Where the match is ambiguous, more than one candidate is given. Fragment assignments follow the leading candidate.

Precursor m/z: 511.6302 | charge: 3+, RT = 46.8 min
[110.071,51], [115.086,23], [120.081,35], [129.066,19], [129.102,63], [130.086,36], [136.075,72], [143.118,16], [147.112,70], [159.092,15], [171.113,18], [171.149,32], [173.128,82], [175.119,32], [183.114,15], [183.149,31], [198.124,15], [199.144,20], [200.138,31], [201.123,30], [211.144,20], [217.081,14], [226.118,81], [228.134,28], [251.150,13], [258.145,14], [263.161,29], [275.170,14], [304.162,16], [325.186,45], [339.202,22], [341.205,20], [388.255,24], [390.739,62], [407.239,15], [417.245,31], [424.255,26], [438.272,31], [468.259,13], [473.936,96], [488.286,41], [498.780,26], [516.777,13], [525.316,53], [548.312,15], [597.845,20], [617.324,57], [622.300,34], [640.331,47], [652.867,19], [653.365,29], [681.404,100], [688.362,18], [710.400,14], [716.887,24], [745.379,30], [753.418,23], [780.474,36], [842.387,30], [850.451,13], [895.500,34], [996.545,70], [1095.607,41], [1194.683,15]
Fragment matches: imm. H 110.07; y1-H2O 129.10; y1-NH3 130.09; y1 147.11; internal VV-CO 171.15; internal VT-CO 173.13; internal VT-H2O 183.11; a2 183.15; internal PQ-CO 198.12; internal VV 199.14; internal QV-CO 200.14; internal VT 201.12; b2 211.14; internal TD 217.08; internal PQ 226.12; internal QV 228.13; internal HL 251.15; y2-NH3 258.15; y4^2 263.16; y2 275.17; internal PQV 325.19; b3 339.20; y6^2 341.21; y3 388.26; y7^2 390.74; internal GVHL 407.24; internal PQVV 424.26; b4 438.27; y13^3 473.94; y9^2 498.78; y4 525.32; y10^2 548.31; y11^2 597.85; internal PQVVTD 640.33; y12-H2O^2 652.87; y12-NH3^2 653.37; y6 681.40; y13^2 710.40; b7 753.42; y7 780.47; y8 895.50; y9 996.55; y10 1095.61; y11 1194.68
Putative peptide: LPQVVTDVGVHLQK
Estimated probability: 99%
Other possibilities: none close
Calculated monoisotopic mass: 1531.8722 Da
Backbone bonds with an ion: 12 of 13
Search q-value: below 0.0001
Observed mass: 1531.869 Da
Residues the ladder does not order: G9-V10

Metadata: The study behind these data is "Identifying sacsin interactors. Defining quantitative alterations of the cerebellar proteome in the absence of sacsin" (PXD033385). Species in the dataset: Homo sapiens and Mus musculus. Sample conditions: strain: C57BL/6; material: cerebellum; genotype: wild type; extract: whole tissue lysate (8 M urea); method: Orbitrap Exploris 480. Cleavage enzyme: trypsin. Fragmentation technique: HCD.